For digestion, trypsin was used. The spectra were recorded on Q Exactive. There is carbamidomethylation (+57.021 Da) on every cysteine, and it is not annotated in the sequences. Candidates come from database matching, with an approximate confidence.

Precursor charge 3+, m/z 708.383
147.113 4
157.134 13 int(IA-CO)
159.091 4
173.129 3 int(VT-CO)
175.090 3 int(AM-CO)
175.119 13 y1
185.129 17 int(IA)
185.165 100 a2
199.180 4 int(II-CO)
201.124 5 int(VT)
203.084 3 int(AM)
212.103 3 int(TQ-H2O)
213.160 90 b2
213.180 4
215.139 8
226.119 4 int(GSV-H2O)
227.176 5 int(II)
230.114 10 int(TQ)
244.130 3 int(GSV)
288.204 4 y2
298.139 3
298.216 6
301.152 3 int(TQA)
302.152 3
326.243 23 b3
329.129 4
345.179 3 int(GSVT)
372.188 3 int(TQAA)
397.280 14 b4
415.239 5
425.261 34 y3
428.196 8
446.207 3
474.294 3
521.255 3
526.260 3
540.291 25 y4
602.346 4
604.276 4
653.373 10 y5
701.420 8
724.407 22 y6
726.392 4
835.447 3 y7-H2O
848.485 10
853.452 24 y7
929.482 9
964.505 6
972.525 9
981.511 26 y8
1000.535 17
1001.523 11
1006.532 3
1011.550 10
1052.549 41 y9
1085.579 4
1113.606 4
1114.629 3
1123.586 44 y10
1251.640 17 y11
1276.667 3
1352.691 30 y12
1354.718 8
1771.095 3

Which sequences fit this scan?
VIIAMGSVTQAAQEAIDHLR
Confidence: confident